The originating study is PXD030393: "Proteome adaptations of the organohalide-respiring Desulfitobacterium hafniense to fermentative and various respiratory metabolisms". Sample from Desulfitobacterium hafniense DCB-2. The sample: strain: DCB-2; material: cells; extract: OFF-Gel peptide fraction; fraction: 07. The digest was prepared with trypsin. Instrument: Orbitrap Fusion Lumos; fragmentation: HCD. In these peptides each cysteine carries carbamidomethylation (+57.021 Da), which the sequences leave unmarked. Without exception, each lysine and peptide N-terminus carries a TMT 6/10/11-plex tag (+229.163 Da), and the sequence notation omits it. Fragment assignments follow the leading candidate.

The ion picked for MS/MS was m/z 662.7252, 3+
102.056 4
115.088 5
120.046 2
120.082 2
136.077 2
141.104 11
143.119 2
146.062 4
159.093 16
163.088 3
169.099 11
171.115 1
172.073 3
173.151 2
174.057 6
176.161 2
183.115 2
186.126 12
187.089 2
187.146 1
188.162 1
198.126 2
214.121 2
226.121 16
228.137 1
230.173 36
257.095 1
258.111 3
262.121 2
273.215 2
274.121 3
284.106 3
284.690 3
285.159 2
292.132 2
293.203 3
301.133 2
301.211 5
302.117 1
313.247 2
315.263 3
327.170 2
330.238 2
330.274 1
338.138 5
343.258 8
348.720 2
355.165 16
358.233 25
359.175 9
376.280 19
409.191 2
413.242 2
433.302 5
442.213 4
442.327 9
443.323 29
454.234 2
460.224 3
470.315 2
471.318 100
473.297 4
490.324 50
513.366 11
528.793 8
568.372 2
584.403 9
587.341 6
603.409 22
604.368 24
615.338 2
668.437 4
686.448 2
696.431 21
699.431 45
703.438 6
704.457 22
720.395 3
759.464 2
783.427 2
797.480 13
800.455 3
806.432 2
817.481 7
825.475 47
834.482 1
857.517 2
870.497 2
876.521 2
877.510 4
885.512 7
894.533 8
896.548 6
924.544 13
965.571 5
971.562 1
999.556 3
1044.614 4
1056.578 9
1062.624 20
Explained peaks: y1 376.280, y2 490.324, y3 603.409, y4 704.457, y5 894.533, y6 965.571, y7 1062.624, b1 301.211, b2 358.233, b3 471.318, b4 568.372, b5 696.431, b6 825.475, b7 924.544, y2-NH3 473.297, y4-H2O 686.448, y5-H2O 876.521, y5-NH3 877.510, y7-H2O 1044.614, y13-H2O 2+ 834.482, a1 273.215, a2 330.238, a3 443.323, a5 668.437, a6 797.480, a7 896.548, int. PA-CO 141.104, int. GI-CO 143.119, int. PA 169.099, int. GI 171.115, int. PQ-CO 198.126, int. PQ 226.121, int. LN 228.137, int. QE 258.111, int. AW(+3.99) 262.121, int. W(+3.99)T-H2O 274.121, int. W(+3.99)T 292.132, int. PQE 355.165, int. PAW(+3.99) 359.175, int. PQEV 454.234, int. PAW(+3.99)T 460.224, Imm-E 102.056, Imm-W 159.093, intact tag 230.173
Suggested sequence: AGIPQEVPAW(+3.99)TLNK 90%
Formula: C85[13C]8H150N20[15N]2O25 | Cleavages seen: 13 of 13 | From protein: Acetyl-CoA acetyltransferase (Dhaf_2857, B8FXG1) | Location: 73-86 | Taxon: Desulfitobacterium hafniense | Observed mass: 1985.154 Da | Stretches of unproven order: none